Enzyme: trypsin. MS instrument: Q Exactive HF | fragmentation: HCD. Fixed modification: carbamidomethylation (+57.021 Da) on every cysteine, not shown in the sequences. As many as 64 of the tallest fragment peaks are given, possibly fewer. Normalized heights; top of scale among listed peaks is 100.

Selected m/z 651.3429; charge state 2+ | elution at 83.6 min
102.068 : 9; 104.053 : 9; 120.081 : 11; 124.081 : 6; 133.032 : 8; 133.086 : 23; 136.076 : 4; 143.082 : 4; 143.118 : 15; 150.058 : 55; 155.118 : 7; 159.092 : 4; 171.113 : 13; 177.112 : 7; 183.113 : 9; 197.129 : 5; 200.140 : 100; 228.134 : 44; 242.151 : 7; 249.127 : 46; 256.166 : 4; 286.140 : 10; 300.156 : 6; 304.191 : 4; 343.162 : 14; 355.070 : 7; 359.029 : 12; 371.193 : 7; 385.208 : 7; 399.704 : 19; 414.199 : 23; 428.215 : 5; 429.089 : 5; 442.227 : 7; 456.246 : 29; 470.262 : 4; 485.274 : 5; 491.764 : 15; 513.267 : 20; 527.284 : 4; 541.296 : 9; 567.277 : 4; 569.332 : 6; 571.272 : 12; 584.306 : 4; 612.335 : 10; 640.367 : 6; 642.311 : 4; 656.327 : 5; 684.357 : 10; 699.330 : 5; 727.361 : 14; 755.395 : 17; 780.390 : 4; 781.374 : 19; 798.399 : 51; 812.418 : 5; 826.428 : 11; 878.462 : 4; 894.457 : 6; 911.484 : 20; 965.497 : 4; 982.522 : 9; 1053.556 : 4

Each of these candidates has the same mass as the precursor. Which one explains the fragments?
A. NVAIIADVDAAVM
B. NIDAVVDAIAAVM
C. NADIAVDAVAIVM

The peptide is NIDAVVDAIAAVM (B).

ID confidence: 99%
What each peak is: 200.140 a_2 | 150.058 y_1 | 798.399 b_8 | 249.127 y_2 | 228.134 b_2 | 414.199 b_4 | 513.267 b_5 | 911.484 b_9 | 781.374 b_8-NH3 | 143.118 internal AV-CO | 727.361 b_7 | 343.162 b_3 | 171.113 internal AV | 612.335 b_6 | 286.140 internal DAV | 982.522 b_10 | 104.053 immonium M | 242.151 internal AAV | 385.208 internal DAVV | 371.193 internal DAIA | 300.156 internal IDA | 894.457 b_9-NH3 | 485.274 a_5 | 256.166 internal AIA | 965.497 b_10-NH3 | 780.390 b_8-H2O | 1053.556 b_11 | 143.082 internal AA